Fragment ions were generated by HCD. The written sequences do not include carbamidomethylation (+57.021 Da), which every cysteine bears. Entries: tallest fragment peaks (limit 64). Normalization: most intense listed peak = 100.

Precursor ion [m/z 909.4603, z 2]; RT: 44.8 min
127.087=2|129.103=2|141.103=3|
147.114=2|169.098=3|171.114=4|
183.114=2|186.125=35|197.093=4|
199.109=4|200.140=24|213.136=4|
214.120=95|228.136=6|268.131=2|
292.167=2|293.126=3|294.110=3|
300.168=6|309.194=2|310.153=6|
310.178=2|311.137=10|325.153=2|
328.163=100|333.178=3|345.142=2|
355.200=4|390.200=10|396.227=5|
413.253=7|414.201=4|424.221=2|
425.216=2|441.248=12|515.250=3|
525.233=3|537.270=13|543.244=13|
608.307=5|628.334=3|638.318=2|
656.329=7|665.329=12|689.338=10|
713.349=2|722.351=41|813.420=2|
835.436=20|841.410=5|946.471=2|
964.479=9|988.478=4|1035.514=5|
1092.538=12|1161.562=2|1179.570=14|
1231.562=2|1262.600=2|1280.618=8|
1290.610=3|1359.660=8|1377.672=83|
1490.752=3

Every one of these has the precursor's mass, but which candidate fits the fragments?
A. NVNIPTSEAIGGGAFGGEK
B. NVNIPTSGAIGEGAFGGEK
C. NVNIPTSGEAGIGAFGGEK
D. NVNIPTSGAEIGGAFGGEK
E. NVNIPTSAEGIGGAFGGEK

Answer D: NVNIPTSGAEIGGAFGGEK.

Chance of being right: 99%
Matched peaks:
328.163,b3
214.120,b2
1377.672,y15
722.351,y8
186.125,a2
200.140,int(NI-CO)
835.436,y9
1179.570,y13
543.244,int(PTSGAE)
537.270,y5
1092.538,y12
665.329,y7
441.248,b4
311.137,b3-NH3
390.200,y4
689.338,y15²⁺
964.479,y10
1280.618,y14
1359.660,y15-H2O
413.253,a4
228.136,int(NI)
310.153,b3-H2O
300.168,a3
1035.514,y11
608.307,y6
199.109,int(PT)
197.093,b2-NH3
171.114,int(IG)
414.201,int(PTSGA)
333.178,y3
1490.752,y16
129.103,y1-H2O
424.221,b4-NH3
147.114,y1
946.471,y10-H2O
345.142,int(SGAE)
1161.562,y13-H2O
1262.600,y14-H2O